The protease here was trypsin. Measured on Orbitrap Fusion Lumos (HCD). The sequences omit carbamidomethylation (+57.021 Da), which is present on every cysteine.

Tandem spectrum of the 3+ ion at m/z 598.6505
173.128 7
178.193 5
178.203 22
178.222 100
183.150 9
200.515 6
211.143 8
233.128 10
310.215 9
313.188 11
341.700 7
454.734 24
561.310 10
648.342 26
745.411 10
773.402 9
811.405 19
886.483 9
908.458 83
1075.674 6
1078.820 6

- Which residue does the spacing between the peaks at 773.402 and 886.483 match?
  Between the peaks lies a gap of 113.081, matching leucine or isoleucine (L/I), for which the residue mass is 113.084.

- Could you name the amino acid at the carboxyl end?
  Arginine, R.

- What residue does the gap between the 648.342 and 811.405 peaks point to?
  The two peaks differ by 163.063; this matches tyrosine (Y), residue mass 163.063.

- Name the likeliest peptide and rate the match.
  PLVVFCGLPYSGK[GG]SR (confident, 99%)

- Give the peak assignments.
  {"a2": 183.150, "b2": 211.143, "b3": 310.215, "y7^2+": 454.734, "y4": 561.310, "y5": 648.342, "a7": 745.411, "b7": 773.402, "y6": 811.405, "b8": 886.483, "y7": 908.458}

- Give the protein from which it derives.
  Protein KTI12 homolog (KTI12, Q96EK9), residues 2 to 16.

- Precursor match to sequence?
  Computed m/z 598.6504, giving +0.1 ppm error.

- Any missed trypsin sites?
  Zero.

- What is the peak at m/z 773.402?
  The signal at m/z 773.402 corresponds to b7, namely the first 7 residues (PLVVFCG), charge 1+.